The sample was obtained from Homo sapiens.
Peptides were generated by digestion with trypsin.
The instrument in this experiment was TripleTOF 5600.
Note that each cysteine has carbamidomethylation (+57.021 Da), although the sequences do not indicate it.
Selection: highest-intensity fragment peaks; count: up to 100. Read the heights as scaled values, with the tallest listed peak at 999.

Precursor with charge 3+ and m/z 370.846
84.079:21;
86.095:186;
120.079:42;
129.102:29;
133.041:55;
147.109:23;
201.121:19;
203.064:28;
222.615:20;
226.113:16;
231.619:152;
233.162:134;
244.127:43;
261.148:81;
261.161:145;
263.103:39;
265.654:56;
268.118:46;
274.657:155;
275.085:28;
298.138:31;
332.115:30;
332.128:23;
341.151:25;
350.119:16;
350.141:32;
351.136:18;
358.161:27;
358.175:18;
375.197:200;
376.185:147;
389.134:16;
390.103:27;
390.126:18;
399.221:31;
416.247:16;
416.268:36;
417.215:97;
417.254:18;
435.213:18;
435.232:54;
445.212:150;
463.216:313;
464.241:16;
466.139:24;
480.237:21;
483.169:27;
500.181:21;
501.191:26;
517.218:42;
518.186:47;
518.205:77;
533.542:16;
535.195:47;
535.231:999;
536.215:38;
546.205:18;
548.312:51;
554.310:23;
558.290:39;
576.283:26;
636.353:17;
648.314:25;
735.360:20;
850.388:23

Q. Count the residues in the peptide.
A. A total of 9 residues.

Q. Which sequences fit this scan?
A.
1. LFDSICNNK (confidence 0.99)

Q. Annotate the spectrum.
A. y3 = 375.197, y4 = 535.231, y4^2 = 268.118, y5 = 648.314, b2 = 261.161, b3 = 376.185, b4 = 463.216, b7 = 850.388, y1-H2O = 129.102, y2-NH3 = 244.127, y4-H2O = 517.218, y4-NH3 = 518.205, b3-H2O = 358.175, b4-H2O = 445.212, b5-H2O = 558.290, a2 = 233.162, internal-SI = 201.121, internal-DS = 203.064, internal-FD = 263.103, imm. K-NH3 = 84.079, imm. L/I = 86.095, imm. F = 120.079

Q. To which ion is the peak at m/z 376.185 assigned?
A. The ion at m/z 376.185 is b3, corresponding to the first 3 residues (LFD), charge 1+.

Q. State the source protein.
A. Guanine nucleotide-binding protein G(i) subunit alpha-3 (GNAI3, P08754), residues 249 to 257; the same sequence is also encoded elsewhere (other genes: 3).

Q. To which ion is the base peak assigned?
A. The m/z 535.231 peak is y4, meaning the last 4 residues (CNNK), charge 1+.